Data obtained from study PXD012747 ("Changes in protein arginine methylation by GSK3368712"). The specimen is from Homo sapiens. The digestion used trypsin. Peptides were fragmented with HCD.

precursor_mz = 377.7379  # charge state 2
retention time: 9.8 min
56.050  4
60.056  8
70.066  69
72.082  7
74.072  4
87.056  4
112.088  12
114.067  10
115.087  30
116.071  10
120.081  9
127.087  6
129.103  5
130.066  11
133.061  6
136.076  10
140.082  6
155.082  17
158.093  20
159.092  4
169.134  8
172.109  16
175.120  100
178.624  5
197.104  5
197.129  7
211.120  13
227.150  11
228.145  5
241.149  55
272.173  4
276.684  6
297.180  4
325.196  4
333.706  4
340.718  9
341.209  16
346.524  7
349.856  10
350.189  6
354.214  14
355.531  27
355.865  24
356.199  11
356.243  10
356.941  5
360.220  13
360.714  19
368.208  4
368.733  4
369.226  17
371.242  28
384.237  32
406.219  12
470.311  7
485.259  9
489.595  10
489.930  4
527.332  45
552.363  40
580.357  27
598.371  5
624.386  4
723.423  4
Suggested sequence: GR[Methyl]GVPVR
ID confidence: confident
PTMs: methylation on R2; Calculated monoisotopic mass: 753.4610 Da; Precursor mass error: +0.4 ppm; Bonds covered: 5 of 6; Protein's organism: Homo sapiens; Observed mass: 753.461 Da
Peak identities:
175.120,y(1)
70.066,imm(P)
241.149,b(5) 2+
527.332,y(5)
552.363,a(6)
384.237,b(4)
371.242,y(3)
580.357,b(6)
158.093,y(1)-NH3
369.226,parent-NH3 2+
354.214,y(3)-NH3
211.120,b(2)-NH3
112.088,imm(R-NH3)
356.243,a(4)
340.718,y(6)-NH3 2+
169.134,VP-CO internal
197.129,VP internal
72.082,imm(V)
470.311,y(4)
228.145,b(2)
368.733,parent-H2O 2+